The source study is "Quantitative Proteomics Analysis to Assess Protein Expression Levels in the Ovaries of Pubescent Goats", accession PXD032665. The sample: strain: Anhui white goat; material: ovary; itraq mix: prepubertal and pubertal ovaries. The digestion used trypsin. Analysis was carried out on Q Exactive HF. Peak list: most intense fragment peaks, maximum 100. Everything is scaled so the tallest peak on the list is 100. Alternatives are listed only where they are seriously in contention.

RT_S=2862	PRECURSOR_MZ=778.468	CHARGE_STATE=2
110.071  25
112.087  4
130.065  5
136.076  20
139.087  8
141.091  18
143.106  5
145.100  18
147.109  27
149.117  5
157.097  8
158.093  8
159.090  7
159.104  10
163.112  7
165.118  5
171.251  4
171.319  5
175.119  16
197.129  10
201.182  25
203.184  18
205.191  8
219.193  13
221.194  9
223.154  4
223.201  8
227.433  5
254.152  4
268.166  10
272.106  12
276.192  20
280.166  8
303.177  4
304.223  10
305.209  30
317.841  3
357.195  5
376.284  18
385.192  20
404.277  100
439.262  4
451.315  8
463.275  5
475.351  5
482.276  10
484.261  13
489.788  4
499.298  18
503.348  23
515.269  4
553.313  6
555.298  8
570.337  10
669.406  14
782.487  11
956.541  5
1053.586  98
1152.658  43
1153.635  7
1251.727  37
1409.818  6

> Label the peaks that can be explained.
| m/z | ion |
|---|---|
| 175.119 | y1 |
| 303.177 | y3 |
| 499.298 | y5 |
| 570.337 | y6 |
| 669.406 | y7 |
| 782.487 | y8 |
| 956.541 | y9 |
| 1053.586 | y10 |
| 1152.658 | y11 |
| 404.277 | b1 |
| 503.348 | b2 |
| 158.093 | y1-NH3 |
| 482.276 | y5-NH3 |
| 553.313 | y6-NH3 |
| 376.284 | a1 |
| 475.351 | a2 |
| 197.129 | internal VP |
| 268.166 | internal VAP |
| 272.106 | internal PC[Propionamide] |
| 385.192 | internal PC[Propionamide]L |
| 484.261 | internal VPC[Propionamide]L |
| 555.298 | internal PC[Propionamide]LVA |
| 112.087 | Imm-R-NH3 |

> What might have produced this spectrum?
- [iTRAQ8plex]-VVPC[Propionamide]LVAPVAGR (prob. 90%)

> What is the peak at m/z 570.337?
m/z 570.337 is assigned as y6, that is, the last 6 residues (APVAGR), charge 1+.

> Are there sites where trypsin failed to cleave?
Missed sites: 0.